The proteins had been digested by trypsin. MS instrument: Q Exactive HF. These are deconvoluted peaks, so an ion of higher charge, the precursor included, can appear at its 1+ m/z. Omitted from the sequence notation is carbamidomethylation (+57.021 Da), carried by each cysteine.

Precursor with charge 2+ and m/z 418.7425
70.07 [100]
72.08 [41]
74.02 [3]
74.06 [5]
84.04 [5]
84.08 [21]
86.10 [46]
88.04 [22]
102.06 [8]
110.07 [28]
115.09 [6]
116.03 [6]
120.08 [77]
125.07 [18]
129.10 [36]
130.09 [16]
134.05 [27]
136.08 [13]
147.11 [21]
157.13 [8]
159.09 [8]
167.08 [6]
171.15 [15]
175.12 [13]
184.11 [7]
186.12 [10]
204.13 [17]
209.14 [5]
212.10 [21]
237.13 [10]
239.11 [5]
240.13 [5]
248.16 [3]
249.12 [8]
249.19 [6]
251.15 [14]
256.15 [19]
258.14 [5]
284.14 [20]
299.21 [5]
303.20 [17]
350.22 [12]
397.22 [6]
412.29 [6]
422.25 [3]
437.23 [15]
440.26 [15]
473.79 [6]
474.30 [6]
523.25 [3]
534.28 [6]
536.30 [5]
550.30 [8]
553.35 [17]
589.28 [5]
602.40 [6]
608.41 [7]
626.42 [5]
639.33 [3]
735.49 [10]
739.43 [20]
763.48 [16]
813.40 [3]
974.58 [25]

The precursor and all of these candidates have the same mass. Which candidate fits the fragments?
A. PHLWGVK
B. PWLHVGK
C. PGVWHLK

Option: B; peptide: PWLHVGK. The b and y ions that match come to 4 for A, 9 for B and 2 for C.

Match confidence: secure
Assigned peaks: 70.07 is P immonium, 72.08 is V immonium, 84.08 is K-17 immonium, 86.10 is L/I immonium, 110.07 is H immonium, 129.10 is y1-18, 130.09 is y1-17, 147.11 is y1, 159.09 is W immonium, 186.12 is y2-18, 204.13 is y2, 209.14 is int. HV-28, 237.13 is int. HV, 251.15 is int. LH, 256.15 is a2, 284.14 is b2, 303.20 is y3, 350.22 is int. LHV, 397.22 is b3, 422.25 is y4-18, 437.23 is int. WLH, 440.26 is y4, 534.28 is b4, 536.30 is int. WLHV, 553.35 is y5, 739.43 is y6